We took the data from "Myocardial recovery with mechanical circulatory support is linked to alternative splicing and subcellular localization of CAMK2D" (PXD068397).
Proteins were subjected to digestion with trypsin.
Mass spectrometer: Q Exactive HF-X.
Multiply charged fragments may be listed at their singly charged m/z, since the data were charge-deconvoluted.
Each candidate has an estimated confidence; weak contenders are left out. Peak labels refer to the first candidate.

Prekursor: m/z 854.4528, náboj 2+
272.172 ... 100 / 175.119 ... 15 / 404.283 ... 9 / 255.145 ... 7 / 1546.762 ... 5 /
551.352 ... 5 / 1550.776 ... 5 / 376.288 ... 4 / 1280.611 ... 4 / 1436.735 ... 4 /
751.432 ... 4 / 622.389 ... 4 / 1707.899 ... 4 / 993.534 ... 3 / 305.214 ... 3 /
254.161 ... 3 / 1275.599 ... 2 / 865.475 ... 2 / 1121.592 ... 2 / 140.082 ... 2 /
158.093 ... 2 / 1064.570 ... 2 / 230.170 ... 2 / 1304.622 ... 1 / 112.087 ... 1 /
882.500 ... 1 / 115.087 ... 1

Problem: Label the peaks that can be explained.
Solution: 175.12 (y1 +R), 272.17 (y2 +P), 1304.62 (y12), 404.28 (b1 +[+304.2071]-V), 551.35 (b2 +F), 622.39 (b3 +A), 751.43 (b4 +E), 865.48 (b5 +N), 993.53 (b6 +Q), 1064.57 (b7 +A), 1121.59 (b8 +G), 1436.74 (b11 +LSD), 158.09 (y1-NH3), 254.16 (y2-H2O), 255.15 (y2-NH3), 376.29 (a1), 1707.90 (prec), 112.09 (imm R-NH3), 305.21 (intact tag)

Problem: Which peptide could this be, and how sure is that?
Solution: [+304.2071]-VFAENQAGLSDPR
Confidence: confident

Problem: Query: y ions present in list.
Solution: y1, y2 and y12.

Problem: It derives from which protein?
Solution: Titin (TTN, Q8WZ42), residues 27374 to 27386.

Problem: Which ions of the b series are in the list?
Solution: b1, b2, b3, b4, b5, b6, b7, b8 and b11.